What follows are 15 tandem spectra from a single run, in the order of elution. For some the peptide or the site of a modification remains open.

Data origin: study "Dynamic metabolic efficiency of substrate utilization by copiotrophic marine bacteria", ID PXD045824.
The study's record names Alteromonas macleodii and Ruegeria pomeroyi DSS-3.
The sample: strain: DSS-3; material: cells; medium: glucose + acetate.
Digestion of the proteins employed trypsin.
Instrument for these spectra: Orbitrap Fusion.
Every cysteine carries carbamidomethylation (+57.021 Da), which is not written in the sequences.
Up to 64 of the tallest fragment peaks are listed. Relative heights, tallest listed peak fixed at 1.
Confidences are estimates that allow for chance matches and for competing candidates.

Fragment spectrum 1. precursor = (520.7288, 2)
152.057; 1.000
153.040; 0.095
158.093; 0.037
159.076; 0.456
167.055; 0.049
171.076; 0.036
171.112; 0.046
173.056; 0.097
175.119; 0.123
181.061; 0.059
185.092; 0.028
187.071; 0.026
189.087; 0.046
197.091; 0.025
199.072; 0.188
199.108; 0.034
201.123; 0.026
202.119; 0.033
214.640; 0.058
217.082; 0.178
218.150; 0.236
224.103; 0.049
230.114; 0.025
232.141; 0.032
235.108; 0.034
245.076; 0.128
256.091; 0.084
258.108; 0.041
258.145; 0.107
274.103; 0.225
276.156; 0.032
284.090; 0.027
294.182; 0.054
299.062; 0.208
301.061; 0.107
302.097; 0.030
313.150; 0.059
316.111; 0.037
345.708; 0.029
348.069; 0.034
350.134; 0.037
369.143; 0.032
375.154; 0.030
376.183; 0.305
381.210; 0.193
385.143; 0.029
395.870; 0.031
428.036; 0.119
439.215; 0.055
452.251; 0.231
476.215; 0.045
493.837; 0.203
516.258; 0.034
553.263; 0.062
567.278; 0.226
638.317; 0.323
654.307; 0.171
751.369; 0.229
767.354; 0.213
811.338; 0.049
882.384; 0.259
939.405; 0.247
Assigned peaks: b2 159.076, y6 638.317, y8 882.384, y9 939.405, y2 218.150, y4 452.251, y5 567.278, b3 274.103, y7 767.354, y3 381.210, b3-H2O 256.091, int. ADA 258.108, int. DAY 350.134, int. GDE 302.097, int. GDE-H2O 284.090, y2-NH3 201.123
Call: TGDEADAYAK [very strong, 99%]
Elemental formula: C43H65N11O19; Calculated mass: 1039.4458 Da; Error: -2.7 ppm; From protein: Aldolase (SPO1886, Q5LS82); Residues whose order the peaks leave open: A9-K10

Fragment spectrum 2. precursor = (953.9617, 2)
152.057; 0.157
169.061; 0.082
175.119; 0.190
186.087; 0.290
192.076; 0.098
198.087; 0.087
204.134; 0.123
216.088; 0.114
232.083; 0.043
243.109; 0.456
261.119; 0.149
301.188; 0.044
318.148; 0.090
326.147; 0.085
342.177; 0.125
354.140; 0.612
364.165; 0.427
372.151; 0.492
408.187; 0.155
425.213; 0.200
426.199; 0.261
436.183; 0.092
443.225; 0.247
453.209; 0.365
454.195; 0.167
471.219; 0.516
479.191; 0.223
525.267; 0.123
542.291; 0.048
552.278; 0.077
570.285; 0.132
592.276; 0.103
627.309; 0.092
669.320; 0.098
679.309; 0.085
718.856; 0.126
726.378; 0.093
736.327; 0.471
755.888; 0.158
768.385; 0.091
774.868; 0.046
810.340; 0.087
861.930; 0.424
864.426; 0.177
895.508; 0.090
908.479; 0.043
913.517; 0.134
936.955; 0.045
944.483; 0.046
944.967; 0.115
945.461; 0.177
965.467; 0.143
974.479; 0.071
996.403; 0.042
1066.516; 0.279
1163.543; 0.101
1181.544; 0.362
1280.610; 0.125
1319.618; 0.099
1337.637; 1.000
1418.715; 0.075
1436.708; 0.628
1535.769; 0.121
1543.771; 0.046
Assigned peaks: y13 1337.637, y14 1436.708, b4-H2O 354.140, b5 471.219, b4 372.151, y7 736.327, int. GGQ 243.109, y3 364.165, b5-H2O 453.209, y11 1181.544, int. GQ 186.087, y10 1066.516, a5 443.225, y4 479.191, y8 864.426, precursor-H2O^2 iso1 945.461, b5-NH3 454.195, y9 965.467, b6 570.285, y14^2 718.856, int. GGQV 342.177, y12 1280.610, y2 204.134, y15 1535.769, precursor-H2O^2 944.967, y5 592.276, y11-H2O 1163.543, y13-H2O 1319.618, y13^2 669.320, b8 726.378, b7 627.309, y15^2 768.385, y6 679.309, b2-H2O 169.061, b6-H2O 552.278, a6 542.291, b16 1543.771
Call: EGGQVVGVDTTKGSIDCGK [very strong, 99%]
Elemental formula: C77H131N23O31S; Calculated mass: 1905.9102 Da; Error: -0.7 ppm; From protein: Sarcosine oxidase subunit beta (SPO2348, Q5LQY4); Residues whose order the peaks leave open: E1-Q4, G18-K19

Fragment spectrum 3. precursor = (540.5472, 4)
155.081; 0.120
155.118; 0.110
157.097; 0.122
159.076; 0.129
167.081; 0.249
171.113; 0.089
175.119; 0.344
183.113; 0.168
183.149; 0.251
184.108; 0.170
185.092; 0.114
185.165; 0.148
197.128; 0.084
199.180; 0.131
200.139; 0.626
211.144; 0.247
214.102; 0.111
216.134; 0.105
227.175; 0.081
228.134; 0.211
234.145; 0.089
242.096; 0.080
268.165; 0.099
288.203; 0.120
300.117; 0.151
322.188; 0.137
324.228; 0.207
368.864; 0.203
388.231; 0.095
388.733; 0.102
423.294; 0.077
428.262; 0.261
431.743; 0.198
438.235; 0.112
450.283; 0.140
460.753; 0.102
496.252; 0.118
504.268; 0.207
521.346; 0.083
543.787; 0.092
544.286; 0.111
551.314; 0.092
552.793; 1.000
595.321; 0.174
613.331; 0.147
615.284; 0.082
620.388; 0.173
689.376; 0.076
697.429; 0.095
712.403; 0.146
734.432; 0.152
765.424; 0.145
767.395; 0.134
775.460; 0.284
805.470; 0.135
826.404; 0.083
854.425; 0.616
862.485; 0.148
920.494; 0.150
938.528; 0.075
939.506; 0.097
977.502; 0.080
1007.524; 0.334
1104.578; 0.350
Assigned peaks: y10^2 552.793, y10 1104.578, y1 175.119, y9 1007.524, y9^2 504.268, int. PLL 324.228, y10^3 368.864, y5 620.388, y6 734.432, int. PSD 300.117, y8 920.494, b18^3 613.331, y3 450.283, y2 322.188, y7 805.470, y10-NH3^2 544.286, y8^2 460.753, b9-NH3 939.506, y10-H2O^2 543.787, b8-NH3 826.404, b6-H2O 615.284, b2-H2O 242.096, int. PLLV 423.294
Call: QMSASKPLLVPSDANGLKFR [strong, 90%]
Elemental formula: C95H159N27O28S; Calculated mass: 2158.1569 Da; Error: +1.3 ppm; From protein: TRAP transporter solute receptor, DctP family (SPO2628, Q5LQ68); Residues whose order the peaks leave open: Q1-V10, G16-L17

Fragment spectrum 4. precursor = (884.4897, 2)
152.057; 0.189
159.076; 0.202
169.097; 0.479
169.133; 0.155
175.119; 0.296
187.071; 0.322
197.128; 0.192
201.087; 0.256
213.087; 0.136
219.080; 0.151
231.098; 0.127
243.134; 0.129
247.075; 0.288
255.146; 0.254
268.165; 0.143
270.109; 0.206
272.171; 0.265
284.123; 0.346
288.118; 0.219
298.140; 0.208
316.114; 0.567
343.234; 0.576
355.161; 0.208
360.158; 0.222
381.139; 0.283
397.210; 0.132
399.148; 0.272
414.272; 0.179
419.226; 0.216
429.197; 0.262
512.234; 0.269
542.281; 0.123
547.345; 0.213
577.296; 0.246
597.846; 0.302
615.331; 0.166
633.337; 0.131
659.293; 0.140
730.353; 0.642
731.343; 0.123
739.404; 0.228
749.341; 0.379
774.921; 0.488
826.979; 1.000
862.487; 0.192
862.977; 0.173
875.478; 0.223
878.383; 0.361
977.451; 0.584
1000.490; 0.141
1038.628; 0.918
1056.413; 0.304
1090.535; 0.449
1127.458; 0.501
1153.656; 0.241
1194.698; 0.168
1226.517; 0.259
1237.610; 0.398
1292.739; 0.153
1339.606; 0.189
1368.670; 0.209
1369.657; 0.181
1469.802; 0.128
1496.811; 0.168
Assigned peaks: y15^2 826.979, y10 1038.628, b6 730.353, y1 175.119, b2 247.075, y2 272.171, y2-NH3 255.146, y11 1153.656, b3 360.158, b14 1496.811, b5 615.331, y12-NH3 1292.739, a2 219.080
Call: DMIVRDPVVVTATVPR [strong, 90%]
Elemental formula: C77H134N22O23S; Calculated mass: 1766.9713 Da; Error: -3.6 ppm; From protein: PAN domain protein (SPO0133, Q5LWT4); Residues whose order the peaks leave open: V4-R5, P7-V14

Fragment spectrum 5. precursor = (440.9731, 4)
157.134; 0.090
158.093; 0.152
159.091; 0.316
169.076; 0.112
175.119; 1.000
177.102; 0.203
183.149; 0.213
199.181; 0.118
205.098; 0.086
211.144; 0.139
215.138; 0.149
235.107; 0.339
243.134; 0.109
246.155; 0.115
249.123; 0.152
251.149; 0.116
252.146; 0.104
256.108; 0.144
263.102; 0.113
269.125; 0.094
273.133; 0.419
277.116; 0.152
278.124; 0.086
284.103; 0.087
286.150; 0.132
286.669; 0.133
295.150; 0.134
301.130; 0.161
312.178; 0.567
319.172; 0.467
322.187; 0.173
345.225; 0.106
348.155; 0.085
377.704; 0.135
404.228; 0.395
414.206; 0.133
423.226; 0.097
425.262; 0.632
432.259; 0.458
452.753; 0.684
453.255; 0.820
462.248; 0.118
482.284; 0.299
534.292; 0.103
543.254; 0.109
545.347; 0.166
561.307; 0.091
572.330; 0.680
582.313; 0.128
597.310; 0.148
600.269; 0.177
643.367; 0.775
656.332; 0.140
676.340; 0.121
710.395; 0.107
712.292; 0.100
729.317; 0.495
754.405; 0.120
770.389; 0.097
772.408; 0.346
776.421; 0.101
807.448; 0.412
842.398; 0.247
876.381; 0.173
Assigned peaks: y1 175.119, y5 643.367, y4 572.330, y3 425.262, y2 312.178, y6 772.408, b7 842.398, y5^2 322.187, y1-NH3 158.093, a2 215.138, b5 656.332, y6-H2O^2 377.704, y2-NH3 295.150, y4^2 286.669, int. REQ 414.206, y6-H2O 754.405, int. EREQ 543.254, b2 243.134, int. FEA 348.155
Call: LEREQADFEAFLHR [very strong, 99%]
Elemental formula: C78H117N23O24; Calculated mass: 1759.8642 Da; Error: -0.5 ppm; From protein: DUF2852 domain-containing protein (SPO2567, Q5LQC5); Residues whose order the peaks leave open: L1-E2, R3-Q5, A6-D7
Probably co-isolated: NWLPPLDHVAR (3+), giving y2 246.155, b2 301.130, y3 345.225, y4 482.284, y5 597.310, y6 710.395, y7 807.448

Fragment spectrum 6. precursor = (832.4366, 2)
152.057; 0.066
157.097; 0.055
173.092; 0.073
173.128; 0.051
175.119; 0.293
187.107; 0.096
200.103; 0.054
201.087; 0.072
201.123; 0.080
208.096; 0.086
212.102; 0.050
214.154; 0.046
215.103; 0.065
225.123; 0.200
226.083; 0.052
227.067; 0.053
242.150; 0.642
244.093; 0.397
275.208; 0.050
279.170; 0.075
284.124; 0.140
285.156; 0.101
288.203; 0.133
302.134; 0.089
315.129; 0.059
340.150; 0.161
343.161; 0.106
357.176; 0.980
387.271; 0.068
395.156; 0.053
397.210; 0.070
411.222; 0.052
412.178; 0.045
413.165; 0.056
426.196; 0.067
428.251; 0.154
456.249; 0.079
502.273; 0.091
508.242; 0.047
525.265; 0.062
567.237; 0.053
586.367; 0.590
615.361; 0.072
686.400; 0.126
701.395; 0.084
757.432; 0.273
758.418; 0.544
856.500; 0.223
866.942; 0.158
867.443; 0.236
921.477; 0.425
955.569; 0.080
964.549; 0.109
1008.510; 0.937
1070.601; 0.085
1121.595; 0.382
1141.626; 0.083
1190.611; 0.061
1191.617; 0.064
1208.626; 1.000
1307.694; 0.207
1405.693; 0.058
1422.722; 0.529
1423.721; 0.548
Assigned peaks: y11 1208.626, b3 357.176, y9 1008.510, b2 242.150, y5 586.367, y13 iso1 1423.721, y7 758.418, y13 1422.722, y8 921.477, int. QD 244.093, y10 1121.595, y1 175.119, y12 1307.694, b2-NH3 225.123, b3-NH3 340.150, a4 428.251, int. DVS-H2O 284.124, y2 288.203, int. QDV 343.161, int. VS 187.107, int. DVS 302.134, y6 701.395, int. SL 201.123, b4 456.249, y3 387.271, int. DV 215.103, y11-H2O iso1 1191.617, b5-H2O 525.265, y11-H2O 1190.611, int. DAQ 315.129, y13-NH3 1405.693, int. AQ 200.103, int. SL-CO 173.128, a2 214.154
Call: LQDVSLSYGDAQVLR [very strong, 99%]
Elemental formula: C72H118N20O25; Calculated mass: 1662.8577 Da; Error: +0.6 ppm; From protein: Efflux ABC transporter, transmembrane ATP-binding protein (SPO3030, Q5LP22); Residues whose order the peaks leave open: L1-Q2, A11-Q12

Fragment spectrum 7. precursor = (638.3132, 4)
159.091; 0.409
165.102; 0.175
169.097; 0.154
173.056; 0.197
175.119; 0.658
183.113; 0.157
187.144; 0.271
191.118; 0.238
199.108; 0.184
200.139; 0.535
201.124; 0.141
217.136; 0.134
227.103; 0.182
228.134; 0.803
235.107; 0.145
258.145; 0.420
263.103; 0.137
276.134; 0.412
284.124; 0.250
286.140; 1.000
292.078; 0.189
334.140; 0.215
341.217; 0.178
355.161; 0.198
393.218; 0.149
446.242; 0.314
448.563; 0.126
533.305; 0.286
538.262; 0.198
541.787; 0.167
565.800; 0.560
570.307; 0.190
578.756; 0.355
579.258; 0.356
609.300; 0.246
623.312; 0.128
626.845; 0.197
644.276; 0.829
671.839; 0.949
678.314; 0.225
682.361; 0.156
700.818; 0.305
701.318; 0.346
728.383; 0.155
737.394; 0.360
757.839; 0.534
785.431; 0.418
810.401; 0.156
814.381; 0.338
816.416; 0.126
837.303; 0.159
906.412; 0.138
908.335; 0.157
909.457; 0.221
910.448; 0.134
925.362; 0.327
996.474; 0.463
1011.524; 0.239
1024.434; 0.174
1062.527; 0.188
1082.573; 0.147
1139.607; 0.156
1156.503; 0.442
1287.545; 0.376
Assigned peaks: y13^2 671.839, y1 175.119, y11^2 565.800, y5 533.305, a2 191.118, b3 334.140, y14^2 728.383, y12^2 623.312, y8 816.416
Call: AFDMLPADAYLPDGRTPADSATVR [strong, 90%]
Elemental formula: C111H172N30O37S; Calculated mass: 2549.2220 Da; Error: +0.6 ppm; From protein: Alkyl hydroperoxide reductase C (SPO3383, Q5LN29); Residues whose order the peaks leave open: A1-D3, M4-Y10, G14-T16, P17-D19, S20-V23

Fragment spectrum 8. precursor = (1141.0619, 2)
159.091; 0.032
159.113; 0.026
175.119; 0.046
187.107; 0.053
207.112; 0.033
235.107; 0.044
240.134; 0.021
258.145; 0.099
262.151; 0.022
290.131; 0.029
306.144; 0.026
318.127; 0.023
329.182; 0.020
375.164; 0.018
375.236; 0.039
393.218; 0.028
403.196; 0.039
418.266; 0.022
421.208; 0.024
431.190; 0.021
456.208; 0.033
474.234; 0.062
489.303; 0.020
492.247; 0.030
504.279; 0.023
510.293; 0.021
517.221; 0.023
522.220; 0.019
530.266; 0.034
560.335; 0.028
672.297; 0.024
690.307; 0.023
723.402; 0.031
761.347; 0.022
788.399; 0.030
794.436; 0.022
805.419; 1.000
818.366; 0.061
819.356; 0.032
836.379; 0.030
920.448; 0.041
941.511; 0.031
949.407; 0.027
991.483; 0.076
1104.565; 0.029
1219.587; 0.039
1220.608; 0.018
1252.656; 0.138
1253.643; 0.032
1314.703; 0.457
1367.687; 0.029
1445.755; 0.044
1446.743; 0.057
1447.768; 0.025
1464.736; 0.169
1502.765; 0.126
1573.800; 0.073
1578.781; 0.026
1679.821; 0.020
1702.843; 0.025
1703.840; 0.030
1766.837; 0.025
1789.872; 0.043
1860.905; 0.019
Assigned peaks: y7 805.419, y12 1314.703, y14 1502.765, b3 258.145, y9 991.483, y15 1573.800, b5-H2O 474.234, b9-H2O 818.366, b2 187.107, y1 175.119, int. AY 235.107, y13 1445.755, y17 1789.872, y8 920.448, b4-H2O 403.196, y3 375.236, int. AY-CO 207.112, y16 iso1 1703.840, b9 836.379, b5 492.247, y7-NH3 788.399, y10 1104.565, b10-H2O 949.407, int. AYA 306.144, a2 159.113, y16 1702.843, b4 421.208, b7-H2O 690.307, y4 504.279, y2 262.151, b8-H2O 761.347, int. PGFE 431.190, int. PLIAD 510.293, b3-H2O 240.134, y18 1860.905
Call: SVAYASEAGMPLIADPGFELSR [very strong, 99%]
Elemental formula: C101H157N25O33S; Calculated mass: 2280.1096 Da; Error: -0.2 ppm; From protein: Ribosomal RNA small subunit methyltransferase I (rsmI, Q5LWE3); Residues whose order the peaks leave open: S1-V2, P11-L12, P16-F18
Probably co-isolated: WMAGASTNPDPDVFAYAAATVK (2+), giving b2 318.127, y4 418.266, y5 489.303, b5 517.221, y7 723.402, y8 794.436, y9 941.511, y12 1252.656, y13 1367.687, y14 1464.736, y15 1578.781, y16 1679.821

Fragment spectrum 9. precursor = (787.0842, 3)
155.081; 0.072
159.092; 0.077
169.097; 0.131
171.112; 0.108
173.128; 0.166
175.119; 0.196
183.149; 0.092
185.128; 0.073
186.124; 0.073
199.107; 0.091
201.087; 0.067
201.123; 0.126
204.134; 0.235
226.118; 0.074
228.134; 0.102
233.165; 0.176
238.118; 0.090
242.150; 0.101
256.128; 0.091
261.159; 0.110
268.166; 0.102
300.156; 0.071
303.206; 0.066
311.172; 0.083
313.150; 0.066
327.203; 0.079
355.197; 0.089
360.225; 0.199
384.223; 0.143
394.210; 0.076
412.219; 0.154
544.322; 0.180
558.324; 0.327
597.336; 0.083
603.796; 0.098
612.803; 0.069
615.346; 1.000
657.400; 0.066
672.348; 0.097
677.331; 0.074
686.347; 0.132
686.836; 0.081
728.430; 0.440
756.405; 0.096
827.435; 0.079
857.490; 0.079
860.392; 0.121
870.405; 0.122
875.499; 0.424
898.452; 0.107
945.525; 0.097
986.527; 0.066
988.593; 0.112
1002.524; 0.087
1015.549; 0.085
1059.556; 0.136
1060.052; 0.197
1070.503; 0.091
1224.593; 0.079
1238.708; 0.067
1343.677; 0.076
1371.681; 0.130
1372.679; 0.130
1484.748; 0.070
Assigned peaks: y7 615.346, y8 728.430, y9 875.499, y6 558.324, y2 204.134, y4 360.225, y20^2 iso1 1060.052, int. FL-CO 233.165, int. PTGVG 412.219, y20^2 1059.556, b8 870.405, int. FL 261.159, int. GL 171.112, int. LN 228.134, int. PLG 268.166, b3 242.150, b12-H2O^2 603.796, int. PT 199.107, int. GPT 256.128, int. GPT-H2O 238.118, int. PLGS 355.197, y19^2 1002.524, y7-H2O 597.336, y9-H2O 857.490, b12 1224.593, b13-H2O^2 677.331, y2-H2O 186.124, int. GP 155.081, b14 1484.748, b12^2 612.803, y3 303.206, int. GPTG 313.150
Call: AGLNDENRPLGSFLFLGPTGVGK [very strong, 99%]
Elemental formula: C106H167N29O32; Calculated mass: 2358.2332 Da; Error: -1.0 ppm; From protein: Chaperone protein ClpB (clpB, Q5LND5); Residues whose order the peaks leave open: A1-L3, D5-R8, P9-S12, F13-L14, P18-T19, G22-K23

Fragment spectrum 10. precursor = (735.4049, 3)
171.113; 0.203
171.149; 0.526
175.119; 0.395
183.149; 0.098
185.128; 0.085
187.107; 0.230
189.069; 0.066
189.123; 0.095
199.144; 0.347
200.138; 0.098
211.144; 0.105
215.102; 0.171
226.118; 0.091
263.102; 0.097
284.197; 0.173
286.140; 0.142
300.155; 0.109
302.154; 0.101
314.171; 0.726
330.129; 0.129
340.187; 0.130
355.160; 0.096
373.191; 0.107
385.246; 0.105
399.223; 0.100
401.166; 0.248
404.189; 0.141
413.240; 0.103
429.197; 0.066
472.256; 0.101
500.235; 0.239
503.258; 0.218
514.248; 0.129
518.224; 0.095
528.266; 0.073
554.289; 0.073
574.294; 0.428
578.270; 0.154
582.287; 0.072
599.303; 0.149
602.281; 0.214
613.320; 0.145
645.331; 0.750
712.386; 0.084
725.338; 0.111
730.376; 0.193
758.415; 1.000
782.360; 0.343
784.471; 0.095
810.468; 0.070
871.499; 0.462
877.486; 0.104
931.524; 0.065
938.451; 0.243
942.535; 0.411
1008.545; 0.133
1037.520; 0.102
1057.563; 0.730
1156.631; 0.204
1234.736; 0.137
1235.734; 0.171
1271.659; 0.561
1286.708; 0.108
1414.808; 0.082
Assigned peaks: y13-H2O^2 758.415, y2-H2O 171.113, y3-H2O 286.140, b18^2 1008.545, b12 1286.708, b16^2 877.486, b2 200.138, y2 189.123, b13 1414.808, b9 931.524
Call: AKLAETGLFNQIKPLEFDVA [strong, 90%]
Elemental formula: C102H162N24O30; Calculated mass: 2203.1889 Da; Error: +1.8 ppm; From protein: D-3-phosphoglycerate dehydrogenase (serA, Q5LN57); Residues whose order the peaks leave open: A1-K2, L3-F9, N10-I12, P14-E16, F17-D18, V19-A20

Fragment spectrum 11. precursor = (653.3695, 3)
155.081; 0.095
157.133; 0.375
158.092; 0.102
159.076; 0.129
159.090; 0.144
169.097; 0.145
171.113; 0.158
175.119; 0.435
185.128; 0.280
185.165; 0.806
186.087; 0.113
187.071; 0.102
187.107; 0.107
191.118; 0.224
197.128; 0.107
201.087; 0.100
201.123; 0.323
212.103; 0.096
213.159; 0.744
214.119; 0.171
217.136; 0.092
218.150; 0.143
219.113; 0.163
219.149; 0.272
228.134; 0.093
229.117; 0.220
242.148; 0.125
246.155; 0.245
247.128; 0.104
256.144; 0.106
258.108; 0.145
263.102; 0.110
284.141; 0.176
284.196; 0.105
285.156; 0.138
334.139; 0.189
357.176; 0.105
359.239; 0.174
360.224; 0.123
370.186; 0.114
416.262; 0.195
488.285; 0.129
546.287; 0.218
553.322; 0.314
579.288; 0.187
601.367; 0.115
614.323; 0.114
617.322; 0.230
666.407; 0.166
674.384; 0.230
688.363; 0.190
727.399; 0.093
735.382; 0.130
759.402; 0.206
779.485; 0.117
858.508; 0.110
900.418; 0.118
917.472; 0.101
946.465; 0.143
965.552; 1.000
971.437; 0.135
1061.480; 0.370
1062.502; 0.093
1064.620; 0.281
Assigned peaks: y9 965.552, a2 185.165, b2 213.159, y1 175.119, y5 553.322, y10 1064.620, y12^2 674.384, y4 416.262, y3 359.239, y6 666.407, immonium W 159.090, int. VNA 285.156, y7 779.485, int. AGG 186.087, y1-NH3 158.092, int. GGP 212.103
Call: VLVNAGGPWVGELIHGALR [very strong, 99%]
Elemental formula: C90H144N26O23; Calculated mass: 1957.0898 Da; Error: -1.6 ppm; From protein: Glycerol-3-phosphate dehydrogenase (glpD, Q5LVH0); Residues whose order the peaks leave open: V1-L2, V3-G7, P8-W9, G11-E12, A17-L18
Probably co-isolated: ALGDVTVLAAGASAAAAGEAAAK (3+), giving b2 185.128, y2 218.150, b3 242.148, b4 357.176, y4 360.224, y6 546.287, y7 617.322, y8 688.363, y9 759.402, y11 917.472

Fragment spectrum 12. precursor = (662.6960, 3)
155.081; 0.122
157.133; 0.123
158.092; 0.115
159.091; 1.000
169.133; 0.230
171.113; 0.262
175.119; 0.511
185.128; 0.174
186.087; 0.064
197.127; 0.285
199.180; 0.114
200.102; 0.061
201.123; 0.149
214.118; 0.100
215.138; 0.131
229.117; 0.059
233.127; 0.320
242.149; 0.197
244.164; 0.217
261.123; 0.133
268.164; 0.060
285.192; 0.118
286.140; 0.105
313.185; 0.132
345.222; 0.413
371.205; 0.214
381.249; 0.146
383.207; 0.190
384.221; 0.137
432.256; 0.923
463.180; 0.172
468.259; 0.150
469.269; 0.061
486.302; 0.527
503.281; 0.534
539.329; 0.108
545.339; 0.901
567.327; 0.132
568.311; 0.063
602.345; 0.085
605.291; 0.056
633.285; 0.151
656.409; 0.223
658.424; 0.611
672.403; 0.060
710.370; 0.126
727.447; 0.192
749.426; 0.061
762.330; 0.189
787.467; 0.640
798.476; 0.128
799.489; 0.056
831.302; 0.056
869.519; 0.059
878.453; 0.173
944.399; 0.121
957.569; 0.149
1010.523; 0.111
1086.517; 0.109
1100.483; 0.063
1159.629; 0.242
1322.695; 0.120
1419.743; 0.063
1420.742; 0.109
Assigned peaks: immonium W 159.091, y4 432.256, y5 545.339, y7 787.467, y6 658.424, y1 175.119, y3 345.222, int. PY-CO 233.127, int. PV 197.127, int. GL 171.113, y11 1159.629, int. PV-CO 169.133, b3 371.205, int. WPV 383.207, b2 185.128, int. PYSD 463.180, int. PYSDGL 633.285, b4 468.259, y9 957.569, int. LS 201.123, int. PY 261.123, b5 567.327, y13^2 710.370, a2 157.133, y12 1322.695, y1-NH3 158.092, b10 1086.517, y13 iso1 1420.742, a5 539.329, int. DGL 286.140, y13 1419.743
Call: IAWPVPYSDGLEILSGLR [very strong, 99%]
Elemental formula: C93H144N22O26; Calculated mass: 1985.0622 Da; Error: +2.0 ppm; From protein: Precorrin-6Y C5,15-methyltransferase (Decarboxylating) (cobL, Q5LPH9); Residues whose order the peaks leave open: I1-A2, S8-D9, G16-L17

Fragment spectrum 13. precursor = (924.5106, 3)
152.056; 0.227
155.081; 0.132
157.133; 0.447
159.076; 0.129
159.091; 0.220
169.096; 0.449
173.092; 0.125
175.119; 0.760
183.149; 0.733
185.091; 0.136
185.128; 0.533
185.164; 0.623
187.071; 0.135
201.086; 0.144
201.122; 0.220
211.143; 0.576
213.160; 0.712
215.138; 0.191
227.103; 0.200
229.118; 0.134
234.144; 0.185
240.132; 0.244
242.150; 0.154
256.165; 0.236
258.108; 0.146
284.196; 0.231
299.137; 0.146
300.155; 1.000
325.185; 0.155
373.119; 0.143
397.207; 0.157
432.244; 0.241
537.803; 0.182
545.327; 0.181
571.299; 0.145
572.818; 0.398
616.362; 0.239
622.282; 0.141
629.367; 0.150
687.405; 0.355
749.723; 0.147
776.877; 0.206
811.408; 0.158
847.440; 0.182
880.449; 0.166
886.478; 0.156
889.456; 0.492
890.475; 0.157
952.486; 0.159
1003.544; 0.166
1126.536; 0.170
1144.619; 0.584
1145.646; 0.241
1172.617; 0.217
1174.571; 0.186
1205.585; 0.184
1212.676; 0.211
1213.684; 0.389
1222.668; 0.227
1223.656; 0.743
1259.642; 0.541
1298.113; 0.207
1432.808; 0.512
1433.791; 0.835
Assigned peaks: b12 1144.619, y12 1259.642, b12^2 572.818, y7 687.405, y4 432.244, y6 616.362, y11 1172.617, y5 545.327, b13^2 629.367
Call: KLVEAGIGSFAALAALSDEQIAAIDAVK [strong, 90%]
Elemental formula: C124H207N31O40; Calculated mass: 2770.5117 Da; Error: -0.6 ppm; From protein: Large ribosomal subunit protein bL21 (rplU, Q5LRY0); Residues whose order the peaks leave open: K1-A12, A14-L16, D18-I21, D25-K28

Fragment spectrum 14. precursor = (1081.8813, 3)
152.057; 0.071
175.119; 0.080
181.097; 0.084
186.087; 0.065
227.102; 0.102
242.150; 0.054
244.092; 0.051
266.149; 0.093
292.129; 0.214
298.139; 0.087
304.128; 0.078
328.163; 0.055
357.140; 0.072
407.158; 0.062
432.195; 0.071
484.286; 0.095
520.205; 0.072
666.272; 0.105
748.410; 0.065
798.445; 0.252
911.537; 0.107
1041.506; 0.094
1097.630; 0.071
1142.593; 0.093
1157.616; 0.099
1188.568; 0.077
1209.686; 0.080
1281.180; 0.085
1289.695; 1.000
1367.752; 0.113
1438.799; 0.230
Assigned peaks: y26^2 1289.695, y8 798.445, y15 1438.799, int. YQ 292.129, y14 1367.752, y9 911.537, b6 666.272, y4 484.286, int. PPA 266.149, y26-NH3^2 1281.180, y12 1209.686, b3-H2O 304.128, b4-H2O 432.195, int. NA 186.087, int. YQD 407.158, int. ALG 242.150, int. QD 244.092
Call: GTYQDTPPAPFTLGMEVAGTINALGTGVSHLK [weak, 60%]

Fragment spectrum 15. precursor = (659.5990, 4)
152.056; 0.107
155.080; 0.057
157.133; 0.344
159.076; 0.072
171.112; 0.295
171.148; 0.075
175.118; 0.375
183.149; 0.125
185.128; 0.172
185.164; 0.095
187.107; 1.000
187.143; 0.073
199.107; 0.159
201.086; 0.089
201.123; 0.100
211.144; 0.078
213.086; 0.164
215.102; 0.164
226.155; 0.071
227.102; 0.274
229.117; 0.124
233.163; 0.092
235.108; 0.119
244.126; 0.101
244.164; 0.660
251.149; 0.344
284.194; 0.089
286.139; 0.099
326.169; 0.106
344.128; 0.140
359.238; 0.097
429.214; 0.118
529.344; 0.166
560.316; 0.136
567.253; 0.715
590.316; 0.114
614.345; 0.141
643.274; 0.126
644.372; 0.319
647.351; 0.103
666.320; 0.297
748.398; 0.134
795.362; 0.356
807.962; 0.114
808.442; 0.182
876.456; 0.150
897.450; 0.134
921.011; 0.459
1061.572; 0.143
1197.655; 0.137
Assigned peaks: b5 567.253, y2 244.164, y17^2 921.011, b7 795.362, b2 251.149, y12^2 644.372, b6 666.320, y17^3 614.345, y15^2 807.962, int. VEP 326.169, y2-H2O 226.155
Call: HLSNDVEPEVVEALREAVVAAYPK [strong, 90%]
Elemental formula: C117H187N31O38; Calculated mass: 2634.3653 Da; Error: +0.6 ppm; From protein: Oligoendopeptidase F (pepF, Q5LTK1); Residues whose order the peaks leave open: H1-L2, S3-D5, P8-E9, V10-E12, A13-Y22, P23-K24
Probably co-isolated: DVPDMLDALAEVGLHAIQTSGNTIR (4+), giving y1 175.118, b2 215.102, y5 560.316, y6 647.351, y7 748.398, y8 876.456